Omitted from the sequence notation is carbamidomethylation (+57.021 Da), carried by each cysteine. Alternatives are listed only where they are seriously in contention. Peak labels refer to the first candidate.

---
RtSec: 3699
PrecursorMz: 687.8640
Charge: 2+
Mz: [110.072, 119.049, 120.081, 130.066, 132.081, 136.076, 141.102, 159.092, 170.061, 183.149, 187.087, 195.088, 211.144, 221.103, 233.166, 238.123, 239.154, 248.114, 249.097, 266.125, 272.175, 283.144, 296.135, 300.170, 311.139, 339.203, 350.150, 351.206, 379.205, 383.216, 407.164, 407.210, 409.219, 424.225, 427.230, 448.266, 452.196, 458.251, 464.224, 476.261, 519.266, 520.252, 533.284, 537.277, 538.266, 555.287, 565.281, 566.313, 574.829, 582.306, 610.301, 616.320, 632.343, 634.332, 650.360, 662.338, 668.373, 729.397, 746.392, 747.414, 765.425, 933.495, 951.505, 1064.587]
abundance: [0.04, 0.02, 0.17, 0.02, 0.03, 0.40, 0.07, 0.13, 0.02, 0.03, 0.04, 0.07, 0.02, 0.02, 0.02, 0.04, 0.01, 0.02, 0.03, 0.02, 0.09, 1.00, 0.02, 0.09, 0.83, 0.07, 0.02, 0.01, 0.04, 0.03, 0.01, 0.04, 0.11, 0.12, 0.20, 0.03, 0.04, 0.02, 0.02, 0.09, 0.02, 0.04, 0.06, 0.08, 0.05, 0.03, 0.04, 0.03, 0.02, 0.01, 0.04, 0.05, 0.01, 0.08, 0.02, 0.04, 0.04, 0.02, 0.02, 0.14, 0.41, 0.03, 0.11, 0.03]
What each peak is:
427.230: y4
555.287: y5 +Q
668.373: y6 +L
765.425: y7 +P
383.216: y7^2+
951.505: y8 +W
476.261: y8^2+
1064.587: y9 +L
311.139: b2 +YF
424.225: b3 +L
610.301: b4 +W
409.219: y4-H2O
537.277: y5-H2O
538.266: y5-NH3
650.360: y6-H2O
747.414: y7-H2O
933.495: y8-H2O
283.144: a2
582.306: a4
183.149: internal-PL-CO
195.088: internal-HG
211.144: internal-PL
266.125: internal-QH
272.175: internal-LW-CO
296.135: internal-HGT
300.170: internal-LW
339.203: internal-PLQ
533.284: internal-PLQHG
634.332: internal-PLQHGT
110.072: immonium H
120.081: immonium F
136.076: immonium Y
159.092: immonium W
Peptide call: YFLWPLQHGTL (99%)
PTMs: none
Chemical formula: C69H95N15O15
Calculated mass: 1373.7132 Da
Mass error: +0.2 ppm
Intensity explained: 85%
Bond coverage: 6 of 10
Organism: Homo sapiens
Neutral mass: 1373.713 Da
Residues the ladder does not order: Y1-F2, H8-L11

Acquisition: Organism of origin: Homo sapiens. Note that fragmentation was by HCD.